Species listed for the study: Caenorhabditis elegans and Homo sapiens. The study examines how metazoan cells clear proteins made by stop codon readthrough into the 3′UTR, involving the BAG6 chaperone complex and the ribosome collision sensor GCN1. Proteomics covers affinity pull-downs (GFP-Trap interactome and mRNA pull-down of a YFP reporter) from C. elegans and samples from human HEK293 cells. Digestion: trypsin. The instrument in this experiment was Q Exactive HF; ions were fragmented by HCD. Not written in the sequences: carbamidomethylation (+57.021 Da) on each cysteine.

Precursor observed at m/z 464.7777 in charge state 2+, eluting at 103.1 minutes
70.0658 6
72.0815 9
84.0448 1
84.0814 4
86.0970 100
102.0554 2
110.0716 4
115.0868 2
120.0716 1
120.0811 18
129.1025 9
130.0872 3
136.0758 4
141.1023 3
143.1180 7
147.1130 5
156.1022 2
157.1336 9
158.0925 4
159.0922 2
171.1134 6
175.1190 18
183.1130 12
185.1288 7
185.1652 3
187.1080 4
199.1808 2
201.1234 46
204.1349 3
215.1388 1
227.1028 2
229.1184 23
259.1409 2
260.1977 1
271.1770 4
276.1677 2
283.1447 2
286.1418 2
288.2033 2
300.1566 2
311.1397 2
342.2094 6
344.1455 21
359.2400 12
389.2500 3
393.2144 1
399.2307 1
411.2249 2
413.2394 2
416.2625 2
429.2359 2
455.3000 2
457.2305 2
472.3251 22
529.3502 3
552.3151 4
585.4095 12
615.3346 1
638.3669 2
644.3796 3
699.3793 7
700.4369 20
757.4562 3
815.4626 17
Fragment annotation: 175.1190: y1 +R | 288.2033: y2 +L | 359.2400: y3 +A | 472.3251: y4 +L | 585.4095: y5 +I | 700.4369: y6 +D | 815.4626: y7 +D | 229.1184: b2 +ID | 344.1455: b3 +D | 457.2305: b4 +I | 158.0925: y1-NH3 | 271.1770: y2-NH3 | 455.3000: y4-NH3 | 399.2307: y7-H2O++ | 201.1234: a2 | 429.2359: a4 | 157.1336: LA-CO internal | 185.1288: LA internal | 413.2394: DILA internal | 86.0970: imm L/I
Rank 1: IDDILALR - 65%; alternatively LDDIIALR - 30%
Observed mass: 927.541 Da